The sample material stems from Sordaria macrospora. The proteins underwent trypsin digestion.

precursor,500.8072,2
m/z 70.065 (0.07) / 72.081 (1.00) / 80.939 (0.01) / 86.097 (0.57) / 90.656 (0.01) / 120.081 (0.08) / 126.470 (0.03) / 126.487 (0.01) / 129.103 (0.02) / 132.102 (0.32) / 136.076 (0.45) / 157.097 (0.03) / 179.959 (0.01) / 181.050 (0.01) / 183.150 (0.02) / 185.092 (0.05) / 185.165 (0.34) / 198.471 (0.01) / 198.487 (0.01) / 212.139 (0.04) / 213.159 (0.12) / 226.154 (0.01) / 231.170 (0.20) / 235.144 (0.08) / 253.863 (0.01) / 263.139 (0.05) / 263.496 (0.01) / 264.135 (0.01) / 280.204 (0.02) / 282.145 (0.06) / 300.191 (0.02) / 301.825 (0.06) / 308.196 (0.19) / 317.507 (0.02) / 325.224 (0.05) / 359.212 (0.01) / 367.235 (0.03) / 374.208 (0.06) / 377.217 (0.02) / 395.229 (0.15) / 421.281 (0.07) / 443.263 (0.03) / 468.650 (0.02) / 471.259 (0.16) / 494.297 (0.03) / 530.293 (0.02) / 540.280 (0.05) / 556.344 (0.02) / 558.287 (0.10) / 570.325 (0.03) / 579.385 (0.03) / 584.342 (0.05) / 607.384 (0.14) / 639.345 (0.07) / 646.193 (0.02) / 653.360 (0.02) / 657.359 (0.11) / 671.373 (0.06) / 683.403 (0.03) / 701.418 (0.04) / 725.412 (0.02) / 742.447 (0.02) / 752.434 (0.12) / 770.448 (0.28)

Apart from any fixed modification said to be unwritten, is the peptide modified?
No, none.

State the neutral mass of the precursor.
999.600 Da; that is (m/z − 1.00728) times 2.

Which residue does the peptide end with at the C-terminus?
Leucine or isoleucine [L/I].

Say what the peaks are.
132.102: y1, 231.170: y2, 701.418: y6, 213.159: b2, 300.191: b3, 494.297: b5, 607.384: b6, 770.448: b7, 752.434: b7-18, 185.165: a2, 579.385: a6, 742.447: a7, 157.097: int. SP-28, 185.092: int. SP, 235.144: int. YV-28, 263.139: int. YV, 264.135: int. SPP-18, 282.145: int. SPP, 308.196: int. PPL, 374.208: int. PLY, 395.229: int. SPPL, 471.259: int. PPLY, 570.325: int. PPLYV, 70.065: Imm-P, 72.081: Imm-V, 86.097: Imm-L/I, 136.076: Imm-Y

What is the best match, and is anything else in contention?
- LVSPPLYVL - 0.98

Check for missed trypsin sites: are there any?
Zero.